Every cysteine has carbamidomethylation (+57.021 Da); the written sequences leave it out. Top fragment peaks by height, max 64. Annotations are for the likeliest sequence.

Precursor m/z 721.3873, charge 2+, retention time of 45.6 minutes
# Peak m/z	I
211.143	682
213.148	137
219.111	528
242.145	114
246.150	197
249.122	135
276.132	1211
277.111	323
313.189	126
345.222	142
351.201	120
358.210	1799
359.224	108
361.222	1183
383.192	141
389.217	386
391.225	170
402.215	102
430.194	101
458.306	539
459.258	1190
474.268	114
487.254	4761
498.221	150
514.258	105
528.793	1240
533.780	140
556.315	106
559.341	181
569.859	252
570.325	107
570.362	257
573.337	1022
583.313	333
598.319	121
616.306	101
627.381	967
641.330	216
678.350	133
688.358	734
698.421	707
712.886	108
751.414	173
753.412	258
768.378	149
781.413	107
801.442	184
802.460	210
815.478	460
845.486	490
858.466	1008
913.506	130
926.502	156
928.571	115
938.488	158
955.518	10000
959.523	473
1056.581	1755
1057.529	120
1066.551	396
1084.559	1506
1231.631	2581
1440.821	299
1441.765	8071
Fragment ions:
y3	345.222
y4	458.306
y5	573.337
y6	688.358
y7	801.442
y8	858.466
y9	955.518
y10	1084.559
y11	1231.631
b2	211.143
b3	358.210
b4	487.254
b6	641.330
y9-NH3	938.488
y10-H2O	1066.551
y10-H2O++	533.780
a4	459.258
precursor	1441.765
PGLD internal	383.192
PGLDD internal	498.221
Suggested sequence: PIFEPGLDDLVAR (confident)
Calculated monoisotopic mass: 1440.7613 Da | Precursor error: -0.9 ppm | Matched intensity: 71% | Backbone bonds with an ion: 9 of 12 | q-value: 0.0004 | Order taken from the database: P1-I2, V11-R13

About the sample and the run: The material is from Caulobacter vibrioides NA1000. Conditions of this sample: strain: NA1000; material: whole cells. The proteins had been digested by trypsin. The spectra were recorded on timsTOF Pro.